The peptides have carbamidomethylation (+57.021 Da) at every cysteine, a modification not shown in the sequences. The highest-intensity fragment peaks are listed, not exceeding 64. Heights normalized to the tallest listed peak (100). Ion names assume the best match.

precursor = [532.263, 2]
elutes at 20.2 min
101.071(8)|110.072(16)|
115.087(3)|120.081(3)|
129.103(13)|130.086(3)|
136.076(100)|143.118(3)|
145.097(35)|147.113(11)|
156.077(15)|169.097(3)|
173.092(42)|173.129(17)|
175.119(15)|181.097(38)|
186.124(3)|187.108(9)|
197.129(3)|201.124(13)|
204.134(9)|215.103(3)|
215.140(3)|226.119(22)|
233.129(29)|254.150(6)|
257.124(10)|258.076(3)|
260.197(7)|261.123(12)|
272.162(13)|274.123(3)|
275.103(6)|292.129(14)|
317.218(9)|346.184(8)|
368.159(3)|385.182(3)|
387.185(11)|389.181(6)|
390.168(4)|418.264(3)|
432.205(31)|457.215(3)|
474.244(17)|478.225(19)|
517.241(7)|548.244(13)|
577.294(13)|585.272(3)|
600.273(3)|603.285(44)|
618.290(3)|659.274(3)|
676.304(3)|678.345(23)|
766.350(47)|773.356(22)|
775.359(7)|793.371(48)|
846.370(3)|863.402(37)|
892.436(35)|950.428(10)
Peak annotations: 175.119 (y1 +R) | 346.184 (y3 +GN) | 474.244 (y4 +Q) | 603.285 (y5 +E) | 766.350 (y6 +Y) | 863.402 (y7 +P) | 432.205 (y7^2) | 950.428 (y8 +S) | 201.124 (b2 +IS) | 775.359 (b7) | 457.215 (y4-NH3) | 585.272 (y5-H2O) | 846.370 (y7-NH3) | 173.129 (a2) | 390.168 (int. PYE) | 101.071 (imm(Q)) | 136.076 (imm(Y))
Best match: ISPYEQGNR [high, 99%]
Monoisotopic mass: 1062.5094 Da
Termini: one end was not made by the enzyme
Order taken from the database: none

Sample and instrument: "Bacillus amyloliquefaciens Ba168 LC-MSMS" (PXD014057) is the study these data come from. The sample material stems from Bacillus amyloliquefaciens. The sample: strain: Ba168 (CGMCC 6462); material: culture supernatant proteins; medium: inorganic nitrogen medium (glucose, ammonium sulfate); time: 72 h; extract: ammonium sulfate precipitate, tryptic digest. Cleavage enzyme: trypsin. Instrument: Q Exactive.